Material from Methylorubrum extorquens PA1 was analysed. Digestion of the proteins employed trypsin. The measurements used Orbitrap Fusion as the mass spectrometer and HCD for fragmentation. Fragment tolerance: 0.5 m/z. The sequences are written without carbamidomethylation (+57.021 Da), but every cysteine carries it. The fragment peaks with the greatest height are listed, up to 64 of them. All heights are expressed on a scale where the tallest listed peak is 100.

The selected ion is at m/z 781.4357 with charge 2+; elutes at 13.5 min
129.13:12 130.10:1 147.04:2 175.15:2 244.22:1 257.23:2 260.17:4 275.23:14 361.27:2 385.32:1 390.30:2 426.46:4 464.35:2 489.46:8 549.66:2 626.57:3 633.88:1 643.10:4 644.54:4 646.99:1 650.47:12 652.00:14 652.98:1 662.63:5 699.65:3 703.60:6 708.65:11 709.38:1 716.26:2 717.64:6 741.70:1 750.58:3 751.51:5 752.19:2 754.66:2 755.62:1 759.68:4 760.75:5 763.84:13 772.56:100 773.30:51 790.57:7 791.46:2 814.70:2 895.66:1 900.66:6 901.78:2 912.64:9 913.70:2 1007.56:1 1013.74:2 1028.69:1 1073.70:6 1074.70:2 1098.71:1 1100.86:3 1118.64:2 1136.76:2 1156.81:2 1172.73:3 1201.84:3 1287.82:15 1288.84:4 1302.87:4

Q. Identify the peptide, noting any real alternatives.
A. MKTTSLKPADVDKK
Confidence: very strong, 99%

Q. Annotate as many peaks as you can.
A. 1287.82 (b12) | 275.23 (y2) | 652.00 (y12^2) | 129.13 (y1-H2O) | 708.65 (b13^2) | 489.46 (y4) | 790.57 (b7) | 1073.70 (b10) | 900.66 (y8) | 662.63 (b6) | 644.54 (b6-H2O) | 1302.87 (y12) | 260.17 (b2) | 1288.84 (b12+i) | 643.10 (y12-H2O^2) | 1100.86 (y10) | 1201.84 (y11) | 1172.73 (b11) | 754.66 (y7-H2O) | 1013.74 (y9) | 716.26 (y13^2) | 257.23 (y2-H2O) | 361.27 (b3) | 791.46 (b7+i) | 901.78 (y8+i) | 1074.70 (b10+i)

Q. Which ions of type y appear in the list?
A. y2, y4, y8, y9, y10, y11, y12 and y13.